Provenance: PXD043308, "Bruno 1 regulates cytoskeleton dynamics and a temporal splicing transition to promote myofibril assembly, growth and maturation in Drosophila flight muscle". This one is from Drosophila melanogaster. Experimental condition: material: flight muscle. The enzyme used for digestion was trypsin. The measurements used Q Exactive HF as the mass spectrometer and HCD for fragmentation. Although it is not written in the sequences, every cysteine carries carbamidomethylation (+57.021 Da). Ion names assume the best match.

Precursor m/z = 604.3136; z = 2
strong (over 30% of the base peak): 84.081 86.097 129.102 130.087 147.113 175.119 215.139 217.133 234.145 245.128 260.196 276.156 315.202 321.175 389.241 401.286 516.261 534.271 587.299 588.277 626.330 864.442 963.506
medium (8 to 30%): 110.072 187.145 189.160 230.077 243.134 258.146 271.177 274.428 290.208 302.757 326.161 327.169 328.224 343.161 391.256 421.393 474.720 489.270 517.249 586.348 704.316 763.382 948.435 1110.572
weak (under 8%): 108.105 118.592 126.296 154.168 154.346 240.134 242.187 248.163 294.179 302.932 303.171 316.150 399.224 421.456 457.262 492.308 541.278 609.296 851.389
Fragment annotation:
* 245.13 = b2
* 147.11 = y1
* 217.13 = a2
* 129.10 = y1-H2O
* 86.10 = L/I immonium
* 260.20 = y2
* 130.09 = y1-NH3
* 626.33 = y5
* 963.51 = y8
* 84.08 = K-NH3 immonium
* 864.44 = y7
* 474.72 = b8^2
* 948.44 = b8
* 343.16 = int NDL
* 763.38 = y6
* 489.27 = y4
* 110.07 = H immonium
* 1110.57 = y9
* 242.19 = y2-H2O
* 609.30 = y5-NH3
Call: PFVTHHNDLK (secure)
Modified residues: none
Calculated monoisotopic mass: 1206.6146 Da
Error: -1.6 ppm
Matched intensity: 46%
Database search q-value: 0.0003
Precursor neutral mass: 1206.613 Da